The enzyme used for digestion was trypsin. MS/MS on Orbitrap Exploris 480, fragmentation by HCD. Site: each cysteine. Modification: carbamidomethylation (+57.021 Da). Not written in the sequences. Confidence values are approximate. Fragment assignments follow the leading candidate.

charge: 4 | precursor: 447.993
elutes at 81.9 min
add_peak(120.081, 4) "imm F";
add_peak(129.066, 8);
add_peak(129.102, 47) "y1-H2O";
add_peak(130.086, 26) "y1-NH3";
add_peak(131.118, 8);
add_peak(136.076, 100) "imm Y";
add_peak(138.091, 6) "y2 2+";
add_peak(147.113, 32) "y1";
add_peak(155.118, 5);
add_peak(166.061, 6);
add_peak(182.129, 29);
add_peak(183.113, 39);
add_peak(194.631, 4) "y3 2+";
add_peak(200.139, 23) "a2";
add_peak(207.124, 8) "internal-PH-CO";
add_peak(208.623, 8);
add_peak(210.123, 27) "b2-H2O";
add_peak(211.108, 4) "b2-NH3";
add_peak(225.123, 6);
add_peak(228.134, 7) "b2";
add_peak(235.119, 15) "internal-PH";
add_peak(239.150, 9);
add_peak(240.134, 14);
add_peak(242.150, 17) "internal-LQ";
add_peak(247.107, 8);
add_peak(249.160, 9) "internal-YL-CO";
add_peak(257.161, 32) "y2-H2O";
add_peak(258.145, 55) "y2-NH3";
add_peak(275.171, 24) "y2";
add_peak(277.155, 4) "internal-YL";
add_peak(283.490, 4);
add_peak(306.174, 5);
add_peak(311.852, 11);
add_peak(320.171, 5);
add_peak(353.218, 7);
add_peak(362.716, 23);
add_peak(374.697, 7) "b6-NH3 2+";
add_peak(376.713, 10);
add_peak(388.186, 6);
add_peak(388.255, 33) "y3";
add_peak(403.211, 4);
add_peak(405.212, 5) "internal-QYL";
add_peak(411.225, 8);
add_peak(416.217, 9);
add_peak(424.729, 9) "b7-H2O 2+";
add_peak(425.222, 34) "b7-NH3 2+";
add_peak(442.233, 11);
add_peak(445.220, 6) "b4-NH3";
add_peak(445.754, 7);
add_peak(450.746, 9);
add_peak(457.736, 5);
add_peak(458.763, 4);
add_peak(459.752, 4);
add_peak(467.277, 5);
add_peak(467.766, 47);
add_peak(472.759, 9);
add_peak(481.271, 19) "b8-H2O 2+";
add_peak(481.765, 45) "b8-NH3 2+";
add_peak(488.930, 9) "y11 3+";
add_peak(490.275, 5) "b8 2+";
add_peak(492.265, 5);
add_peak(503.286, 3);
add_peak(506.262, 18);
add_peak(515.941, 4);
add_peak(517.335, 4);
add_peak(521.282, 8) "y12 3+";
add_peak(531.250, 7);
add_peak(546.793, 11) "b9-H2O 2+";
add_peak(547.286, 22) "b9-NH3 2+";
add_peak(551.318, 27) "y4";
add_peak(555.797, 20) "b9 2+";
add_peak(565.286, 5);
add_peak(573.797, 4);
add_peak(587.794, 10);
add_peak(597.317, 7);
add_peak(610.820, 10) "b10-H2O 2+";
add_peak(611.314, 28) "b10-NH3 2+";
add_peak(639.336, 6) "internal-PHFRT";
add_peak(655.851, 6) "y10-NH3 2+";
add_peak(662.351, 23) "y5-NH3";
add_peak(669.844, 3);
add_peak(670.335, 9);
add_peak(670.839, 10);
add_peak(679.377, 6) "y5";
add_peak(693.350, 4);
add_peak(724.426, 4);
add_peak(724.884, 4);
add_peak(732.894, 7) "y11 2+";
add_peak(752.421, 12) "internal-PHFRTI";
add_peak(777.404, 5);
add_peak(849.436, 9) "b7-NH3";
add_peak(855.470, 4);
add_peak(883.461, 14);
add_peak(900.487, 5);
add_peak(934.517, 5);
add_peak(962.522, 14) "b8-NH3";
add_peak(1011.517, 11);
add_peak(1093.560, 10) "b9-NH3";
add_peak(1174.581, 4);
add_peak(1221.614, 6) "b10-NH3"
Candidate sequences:
1) QVPHFRTIMQYLQK - 0.99
Chemical formula: C82H129N23O20S
Monoisotopic mass: 1787.9505 Da
Matched intensity: 63%
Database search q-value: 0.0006
Precursor neutral mass: 1787.943 Da
Order not fixed by the main ion series: Q1-V2, H4-I8